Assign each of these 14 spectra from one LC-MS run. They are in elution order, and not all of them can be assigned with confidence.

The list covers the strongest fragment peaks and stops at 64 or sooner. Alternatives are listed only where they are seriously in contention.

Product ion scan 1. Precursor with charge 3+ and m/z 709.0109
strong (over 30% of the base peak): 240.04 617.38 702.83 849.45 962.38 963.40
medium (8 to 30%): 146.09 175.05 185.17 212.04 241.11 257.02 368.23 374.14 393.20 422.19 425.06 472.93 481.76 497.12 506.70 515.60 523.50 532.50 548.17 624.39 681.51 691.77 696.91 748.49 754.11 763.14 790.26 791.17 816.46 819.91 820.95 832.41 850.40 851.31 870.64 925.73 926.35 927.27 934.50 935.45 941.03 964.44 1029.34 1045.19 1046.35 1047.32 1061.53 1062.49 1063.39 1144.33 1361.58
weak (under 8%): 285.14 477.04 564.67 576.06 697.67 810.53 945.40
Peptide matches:
1) QQQTNYDNAVITMNEAKR via the M+1 peak [firm, 98%]
PTMs: none
Formula: C87H142N28O32S
Share of listed intensity explained: 55%
Residues the ladder does not order: N5-Y6, D7-A9, N14-E15, A16-K17
Marked peaks:
175.05 → y1
374.14 → y3
617.38 → y5
748.49 → y6
849.45 → y7
962.38 → y8
481.76 → y8++
1061.53 → y9
1361.58 → y12
681.51 → y12++
819.91 → y14++
870.64 → y15++
934.50 → y16++
257.02 → b2
532.50 → b9++
285.14 → y2-H2O
832.41 → y7-NH3
945.40 → y8-NH3
240.04 → b2-NH3
763.14 → y13++ or b6
702.83 → p-H2O+++
850.40 → y7 isotope
963.40 → y8 isotope

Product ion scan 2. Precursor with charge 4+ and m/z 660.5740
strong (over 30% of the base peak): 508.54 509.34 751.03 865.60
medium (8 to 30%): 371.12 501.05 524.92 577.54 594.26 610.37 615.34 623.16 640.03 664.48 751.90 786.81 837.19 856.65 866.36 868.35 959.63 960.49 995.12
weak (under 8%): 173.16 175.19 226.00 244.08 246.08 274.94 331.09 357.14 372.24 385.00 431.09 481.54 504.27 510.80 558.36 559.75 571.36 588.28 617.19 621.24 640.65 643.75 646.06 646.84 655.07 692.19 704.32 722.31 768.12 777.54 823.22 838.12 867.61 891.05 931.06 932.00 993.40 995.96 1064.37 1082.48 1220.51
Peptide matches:
1) GVYSNEAGMGTAPIAHSTATVDHPVR via the M+1 peak [firm, 98%]
PTMs: none
Formula: C112H176N34O38S
Share of listed intensity explained: 55%
Residues the ladder does not order: G1-E6, P13-A15, S17-A19, P24-V25
Marked peaks:
175.19 → y1
371.12 → y3
508.54 → y4
623.16 → y5
722.31 → y6
823.22 → y7
1082.48 → y10
610.37 → y11++
751.03 → y14++
501.05 → y14+++
786.81 → y15++
524.92 → y15+++
837.19 → y16++
865.60 → y17++
577.54 → y17+++
931.06 → y18++
959.63 → y19++
640.03 → y19+++
995.12 → y20++
1064.37 → y10-H2O
856.65 → y17-H2O++ or y17-NH3++

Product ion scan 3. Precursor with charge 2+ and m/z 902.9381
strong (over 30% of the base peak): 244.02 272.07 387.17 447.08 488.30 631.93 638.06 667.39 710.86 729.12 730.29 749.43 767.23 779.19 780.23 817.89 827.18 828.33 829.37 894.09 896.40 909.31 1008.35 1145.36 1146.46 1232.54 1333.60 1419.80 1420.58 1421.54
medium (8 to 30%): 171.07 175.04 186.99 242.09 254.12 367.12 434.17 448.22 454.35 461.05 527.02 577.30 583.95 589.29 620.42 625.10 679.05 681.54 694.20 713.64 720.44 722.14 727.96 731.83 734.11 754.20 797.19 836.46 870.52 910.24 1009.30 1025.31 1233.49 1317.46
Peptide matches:
1) GITISTSHVEYETPN[+0.9840]R [good, 95%]
PTMs: deamidation on N15
Formula: C77H121N21O29
Share of listed intensity explained: 52%
Residues the ladder does not order: G1-I2, Y11-E12, P14-N15
Marked peaks:
175.04 → y1
387.17 → y3
488.30 → y4
780.23 → y6
909.31 → y7
1008.35 → y8
1145.36 → y9
1232.54 → y10
1333.60 → y11
667.39 → y11++
1420.58 → y12
710.86 → y12++
767.23 → y13++
817.89 → y14++
171.07 → b2
272.07 → b3
797.19 → b8
896.40 → b9
1025.31 → b10
1317.46 → b12
254.12 → b3-H2O
367.12 → b4-H2O
244.02 → a3
894.09 → p-H2O++
910.24 → y7 isotope
1009.30 → y8 isotope
1146.46 → y9 isotope
1233.49 → y10 isotope
1421.54 → y12 isotope

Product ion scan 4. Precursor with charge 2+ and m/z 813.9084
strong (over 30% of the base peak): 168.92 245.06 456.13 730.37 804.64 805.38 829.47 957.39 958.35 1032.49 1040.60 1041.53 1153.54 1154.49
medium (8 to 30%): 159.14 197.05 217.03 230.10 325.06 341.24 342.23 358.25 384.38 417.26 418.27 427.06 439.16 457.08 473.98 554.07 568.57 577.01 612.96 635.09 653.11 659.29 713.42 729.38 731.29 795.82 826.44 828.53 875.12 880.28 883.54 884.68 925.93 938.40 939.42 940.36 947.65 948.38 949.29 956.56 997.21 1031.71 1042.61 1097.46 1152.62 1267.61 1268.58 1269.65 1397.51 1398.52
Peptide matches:
1) QTEDPVQVAQ[+0.9840]LNQR [tentative, 40%]
2) QTEDPVQVAQLNQ[+0.9840]R [speculative, 35%]
3) QTEDPVQVAQLN[+0.9840]QR [speculative, 15%]
Marked peaks (first sequence):
417.26 → y3
659.29 → y5
730.37 → y6
829.47 → y7
957.39 → y8
1153.54 → y10
635.09 → y11++
1397.51 → y12
230.10 → b2
473.98 → b4
1097.46 → b10
341.24 → b3-H2O
342.23 → b3-NH3
456.13 → b4-H2O
554.07 → b5-NH3
653.11 → b6-NH3
880.28 → b8-NH3
804.64 → p-H2O++
731.29 → y6 isotope
958.35 → y8 isotope
1154.49 → y10 isotope
1398.52 → y12 isotope

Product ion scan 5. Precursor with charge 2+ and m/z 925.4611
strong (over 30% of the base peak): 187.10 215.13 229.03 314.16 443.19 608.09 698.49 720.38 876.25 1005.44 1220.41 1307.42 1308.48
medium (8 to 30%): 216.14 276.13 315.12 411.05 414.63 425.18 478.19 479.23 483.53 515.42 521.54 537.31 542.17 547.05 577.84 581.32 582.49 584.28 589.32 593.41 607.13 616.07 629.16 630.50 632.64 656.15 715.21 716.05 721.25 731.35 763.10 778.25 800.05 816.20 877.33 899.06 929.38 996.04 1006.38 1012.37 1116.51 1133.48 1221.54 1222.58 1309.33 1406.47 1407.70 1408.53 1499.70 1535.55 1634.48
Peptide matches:
1) TIVEVSSQEGVLESDEK via the M+1 peak [firm, 99%]
PTMs: none
Formula: C77H129N19O33
Share of listed intensity explained: 62%
Residues the ladder does not order: T1-I2, G10-V11, S14-D15, E16-K17
Marked peaks:
276.13 → y2
478.19 → y4
607.13 → y5
720.38 → y6
876.25 → y8
1005.44 → y9
1133.48 → y10
1220.41 → y11
1307.42 → y12
1406.47 → y13
1535.55 → y14
1634.48 → y15
215.13 → b2
314.16 → b3
443.19 → b4
542.17 → b5
629.16 → b6
716.05 → b7
425.18 → b4-H2O
1012.37 → b10-H2O
187.10 → a2
721.25 → y6 isotope
877.33 → y8 isotope
1006.38 → y9 isotope
1221.54 → y11 isotope
1308.48 → y12 isotope

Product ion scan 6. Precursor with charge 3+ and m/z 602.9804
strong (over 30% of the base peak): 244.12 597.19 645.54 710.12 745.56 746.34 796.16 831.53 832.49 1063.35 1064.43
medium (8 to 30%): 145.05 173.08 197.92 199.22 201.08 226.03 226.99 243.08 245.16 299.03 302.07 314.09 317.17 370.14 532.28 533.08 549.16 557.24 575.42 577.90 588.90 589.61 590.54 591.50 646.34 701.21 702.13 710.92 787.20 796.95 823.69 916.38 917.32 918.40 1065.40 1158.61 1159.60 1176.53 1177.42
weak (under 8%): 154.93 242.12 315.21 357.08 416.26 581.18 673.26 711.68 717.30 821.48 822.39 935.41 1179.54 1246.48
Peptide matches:
1) GSATAELIFENC[+57.0215]RIPK via the M+1 peak [firm, 99%]
PTMs: carbamidomethylation on C12
Formula: C78H128N22O25S
Share of listed intensity explained: 53%
Residues the ladder does not order: G1-S2, E10-N11, C12-R13, P15-K16
Marked peaks:
244.12 → y2
357.08 → y3
673.26 → y5
916.38 → y7
1063.35 → y8
532.28 → y8++
1176.53 → y9
588.90 → y9++
645.54 → y10++
710.12 → y11++
745.56 → y12++
796.16 → y13++
831.53 → y14++
145.05 → b2
317.17 → b4
226.03 → y2-H2O
197.92 → b3-H2O
299.03 → b4-H2O
370.14 → b5-H2O
821.48 → b15-H2O++
917.32 → y7 isotope
1064.43 → y8 isotope

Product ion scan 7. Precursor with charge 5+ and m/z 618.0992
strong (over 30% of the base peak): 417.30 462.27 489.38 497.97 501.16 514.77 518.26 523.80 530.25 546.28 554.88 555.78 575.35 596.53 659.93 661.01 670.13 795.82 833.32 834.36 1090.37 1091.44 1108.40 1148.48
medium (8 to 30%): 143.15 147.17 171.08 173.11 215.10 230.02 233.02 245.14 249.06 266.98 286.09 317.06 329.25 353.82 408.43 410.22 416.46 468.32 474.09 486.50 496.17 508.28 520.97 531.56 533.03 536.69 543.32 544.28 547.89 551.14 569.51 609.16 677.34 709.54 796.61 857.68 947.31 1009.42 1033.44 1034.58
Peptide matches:
1) EHVETVHYLPM[+15.9949]NDSVGLDSIYAHDSLK via the M+1 peak [firm, 98%]
PTMs: oxidation on M11
Formula: C135H205N35O46S
Share of listed intensity explained: 31%
Residues the ladder does not order: E1-H2, V3-L9, P10-S14, V15-G16, S19-I20, A22-H23, D24-L26
Marked peaks:
147.17 → y1
462.27 → y4
670.13 → y6
833.32 → y7
1033.44 → y9
1148.48 → y10
709.54 → y13++
266.98 → b2
1108.40 → b9
554.88 → b9++
609.16 → b16+++
249.06 → b2-H2O
659.93 → y12++ or y18+++
834.36 → y7 isotope
1034.58 → y9 isotope

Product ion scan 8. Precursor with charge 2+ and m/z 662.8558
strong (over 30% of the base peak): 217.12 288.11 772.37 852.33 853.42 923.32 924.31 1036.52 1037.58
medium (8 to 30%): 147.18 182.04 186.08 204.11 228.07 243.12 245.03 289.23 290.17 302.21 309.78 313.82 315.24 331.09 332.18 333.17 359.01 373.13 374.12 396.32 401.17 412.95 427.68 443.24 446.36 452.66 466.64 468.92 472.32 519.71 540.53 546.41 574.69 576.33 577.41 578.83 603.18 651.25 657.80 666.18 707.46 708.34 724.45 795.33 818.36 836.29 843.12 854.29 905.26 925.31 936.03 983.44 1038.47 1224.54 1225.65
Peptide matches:
1) VGMIAGSYVLEGK via the M+1 peak [firm, 99%]
PTMs: none
Formula: C59H98N14O18S
Share of listed intensity explained: 40%
Residues the ladder does not order: G2-M3, Y8-V9, L10-E11
Marked peaks:
147.18 → y1
204.11 → y2
446.36 → y4
708.34 → y6
795.33 → y7
852.33 → y8
923.32 → y9
1036.52 → y10
1224.54 → y12
288.11 → b3
401.17 → b4
472.32 → b5
186.08 → y2-H2O
373.13 → a4
853.42 → y8 isotope
1037.58 → y10 isotope

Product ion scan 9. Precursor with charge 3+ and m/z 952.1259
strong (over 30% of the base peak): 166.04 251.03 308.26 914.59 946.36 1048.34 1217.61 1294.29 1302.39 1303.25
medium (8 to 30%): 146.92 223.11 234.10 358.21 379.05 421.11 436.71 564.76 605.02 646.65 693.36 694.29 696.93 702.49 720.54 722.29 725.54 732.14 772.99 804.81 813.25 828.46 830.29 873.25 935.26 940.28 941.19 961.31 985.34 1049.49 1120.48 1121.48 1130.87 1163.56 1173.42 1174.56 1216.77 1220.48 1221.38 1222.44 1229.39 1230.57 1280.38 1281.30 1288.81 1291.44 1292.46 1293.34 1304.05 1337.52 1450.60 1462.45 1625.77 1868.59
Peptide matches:
1) IHGISSYNIEDYGLATASMHGSGLTMK via the M+1 peak [firm, 98%]
PTMs: none
Formula: C123H193N33O41S2
Share of listed intensity explained: 49%
Residues the ladder does not order: S6-N8, E10-D11, T16-A17, H20-L24
Marked peaks:
146.92 → y1
379.05 → y3
830.29 → y8
961.31 → y9
1048.34 → y10
1220.48 → y12
1291.44 → y13
646.65 → y13++
935.26 → y18++
1173.42 → y22++
1216.77 → y23++
1302.39 → y25++
914.59 → y26+++
251.03 → b2
308.26 → b3
421.11 → b4
436.71 → b8++
985.34 → b9
1229.39 → b11
696.93 → b12++
725.54 → b13++
1288.81 → b25++
722.29 → y15-H2O++
772.99 → b14-H2O++
223.11 → a2
813.25 → y8-NH3 or y16++
1049.49 → y10 isotope
1292.46 → y13 isotope

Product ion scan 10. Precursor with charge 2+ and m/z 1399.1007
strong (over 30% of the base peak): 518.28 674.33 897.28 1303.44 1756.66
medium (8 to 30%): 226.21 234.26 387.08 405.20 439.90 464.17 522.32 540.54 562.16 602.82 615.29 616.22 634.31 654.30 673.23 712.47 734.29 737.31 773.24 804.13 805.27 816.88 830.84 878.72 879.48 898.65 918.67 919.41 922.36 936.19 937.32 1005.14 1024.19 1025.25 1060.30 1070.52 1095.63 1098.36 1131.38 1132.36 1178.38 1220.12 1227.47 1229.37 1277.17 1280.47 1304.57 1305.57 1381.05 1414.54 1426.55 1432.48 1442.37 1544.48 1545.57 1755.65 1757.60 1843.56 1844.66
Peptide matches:
1) GDN[+0.9840]TGGMGTYSPNLQGDAYYSEIEEK [speculative, 30%]
2) GDNTGGMGTYSPNLQ[+0.9840]GDAYYSEIEEK [speculative, 25%]
3) GDNTGGMGTYSPNLQGDAYYSEIEEK via the M+1 peak [speculative, 20%]
4) GDNTGGMGTYSPN[+0.9840]LQGDAYYSEIEEK [speculative, 20%]
Marked peaks (first sequence):
405.20 → y3
518.28 → y4
734.29 → y6
897.28 → y7
1060.30 → y8
1131.38 → y9
1303.44 → y11
1544.48 → y13
1755.65 → y15
634.31 → b7
387.08 → y3-H2O
1229.37 → y10-NH3
1414.54 → y12-NH3
673.23 → b8-H2O
674.33 → b8-NH3
1024.19 → b11-H2O
1132.36 → y9 isotope
1304.57 → y11 isotope

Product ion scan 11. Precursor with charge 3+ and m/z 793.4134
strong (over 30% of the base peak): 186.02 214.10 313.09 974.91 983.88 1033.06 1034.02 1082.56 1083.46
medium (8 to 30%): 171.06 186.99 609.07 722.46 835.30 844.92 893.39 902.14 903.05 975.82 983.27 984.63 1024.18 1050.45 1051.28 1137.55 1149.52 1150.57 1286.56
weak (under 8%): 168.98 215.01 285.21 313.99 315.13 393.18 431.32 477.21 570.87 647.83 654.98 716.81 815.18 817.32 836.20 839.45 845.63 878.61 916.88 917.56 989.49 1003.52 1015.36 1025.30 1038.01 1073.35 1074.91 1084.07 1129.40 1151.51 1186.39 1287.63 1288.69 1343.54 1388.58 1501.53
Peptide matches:
1) NVVVYDVSNTHVSQLISEAFR via the M+1 peak [firm, 99%]
PTMs: none
Formula: C105H165N29O34
Share of listed intensity explained: 59%
Residues the ladder does not order: N1-V2, V7-S8, N9-T10, S13-Q14, S17-E18, A19-R21
Marked peaks:
393.18 → y3
609.07 → y5
722.46 → y6
835.30 → y7
1050.45 → y9
1149.52 → y10
1286.56 → y11
1501.53 → y13
844.92 → y15++
902.14 → y16++
983.27 → y17++
1033.06 → y18++
1082.56 → y19++
214.10 → b2
313.09 → b3
817.32 → y7-H2O
1024.18 → y18-H2O++
186.02 → a2
285.21 → a3
893.39 → y16-NH3++ or y16-H2O++
836.20 → y7 isotope
1051.28 → y9 isotope
1287.63 → y11 isotope

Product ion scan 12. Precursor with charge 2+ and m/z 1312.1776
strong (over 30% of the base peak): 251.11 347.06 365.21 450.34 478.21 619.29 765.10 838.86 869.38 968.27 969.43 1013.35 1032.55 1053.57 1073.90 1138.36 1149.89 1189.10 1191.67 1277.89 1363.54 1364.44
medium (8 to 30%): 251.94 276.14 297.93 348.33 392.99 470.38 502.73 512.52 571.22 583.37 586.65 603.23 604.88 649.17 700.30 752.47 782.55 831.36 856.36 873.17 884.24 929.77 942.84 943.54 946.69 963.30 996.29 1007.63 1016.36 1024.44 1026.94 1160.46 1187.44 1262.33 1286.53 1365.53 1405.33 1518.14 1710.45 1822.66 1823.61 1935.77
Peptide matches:
1) IHNIPLIMVDIPFSNTVDTPEEK via the M+1 peak [good, 90%]
2) IHNIPLIMVDIPFSN[+0.9840]TVDTPEEK [speculative, 5%]
PTMs: none
Formula: C118H188N28O37S
Share of listed intensity explained: 31%
Residues the ladder does not order: I1-H2, I7-I11, P12-F13, N15-D18, T19-E21, E22-K23
Marked peaks (first sequence):
276.14 → y2
603.23 → y5
1032.55 → y9
1363.54 → y12
968.27 → y17++
1024.44 → y18++
251.11 → b2
365.21 → b3
478.21 → b4
752.47 → b13++
700.30 → y6-H2O
347.06 → b3-H2O
1364.44 → y12 isotope

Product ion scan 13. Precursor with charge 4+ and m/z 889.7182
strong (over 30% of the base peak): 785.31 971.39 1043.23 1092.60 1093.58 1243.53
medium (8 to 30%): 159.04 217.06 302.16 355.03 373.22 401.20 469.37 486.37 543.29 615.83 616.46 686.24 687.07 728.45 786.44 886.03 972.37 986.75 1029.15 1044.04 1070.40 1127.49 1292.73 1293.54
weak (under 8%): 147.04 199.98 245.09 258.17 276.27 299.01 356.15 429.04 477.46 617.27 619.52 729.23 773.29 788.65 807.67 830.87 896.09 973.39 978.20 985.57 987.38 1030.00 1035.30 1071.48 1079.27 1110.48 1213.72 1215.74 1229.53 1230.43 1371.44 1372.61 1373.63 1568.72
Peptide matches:
1) KAVGIFPYYAPEEIAHAGGLVPFGVWGGQGPIEK via the M+1 peak [firm, 99%]
PTMs: none
Formula: C170H248N40O44
Share of listed intensity explained: 59%
Residues the ladder does not order: K1-A2, G4-I5, P7-G19, P22-F23, G28-Q29, P31-I32
Marked peaks:
147.04 → y1
276.27 → y2
486.37 → y4
543.29 → y5
728.45 → y7
785.31 → y8
971.39 → y9
1070.40 → y10
1127.49 → y11
686.24 → y13++
199.98 → b2
299.01 → b3
469.37 → b5
616.46 → b6
986.75 → b19++
1043.23 → b20++
1092.60 → b21++
1243.53 → b24++
1292.73 → b25++
258.17 → y2-H2O
159.04 → immonium W
786.44 → y8 isotope
972.37 → y9 isotope
1071.48 → y10 isotope

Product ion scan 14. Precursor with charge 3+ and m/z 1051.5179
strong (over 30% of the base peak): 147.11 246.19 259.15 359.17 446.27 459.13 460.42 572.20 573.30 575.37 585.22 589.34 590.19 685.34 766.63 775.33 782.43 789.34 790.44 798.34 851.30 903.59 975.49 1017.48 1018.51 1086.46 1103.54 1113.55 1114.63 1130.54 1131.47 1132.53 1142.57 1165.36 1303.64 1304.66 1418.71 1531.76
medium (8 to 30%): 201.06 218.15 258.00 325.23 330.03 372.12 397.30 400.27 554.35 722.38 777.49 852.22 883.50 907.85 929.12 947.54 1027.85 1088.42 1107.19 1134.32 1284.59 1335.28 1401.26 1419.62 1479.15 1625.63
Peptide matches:
1) ALTEGLNVNQTQEEFDTMLN[+0.9840]QSIESIVK [speculative, 35%]
2) ALTEGLNVN[+0.9840]QTQEEFDTMLNQSIESIVK [speculative, 25%]
3) ALTEGLN[+0.9840]VNQTQEEFDTMLNQSIESIVK [speculative, 20%]
4) ALTEGLNVNQ[+0.9840]TQEEFDTMLNQSIESIVK [speculative, 5%]
Marked peaks (first sequence):
147.11 → y1
246.19 → y2
359.17 → y3
446.27 → y4
575.37 → y5
775.33 → y7
903.59 → y8
1131.47 → y10
1625.63 → y14
1284.59 → y22++
585.22 → b6
798.34 → b8
397.30 → b4-H2O
258.00 → a3
1132.53 → y10 isotope

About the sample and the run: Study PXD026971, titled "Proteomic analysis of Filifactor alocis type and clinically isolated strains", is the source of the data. Source species: Filifactor alocis. The study compares the whole proteomes of a Filifactor alocis reference strain and nine clinical oral isolates by label-free quantification, in triplicate cultures per strain. Strains carrying the RTX toxin gene ftxA are compared with strains lacking it. The protease used was trypsin. The instrument was Orbitrap Fusion, and the fragmentation method was HCD. Fragments were measured at unit resolution, so match them within 0.5 m/z.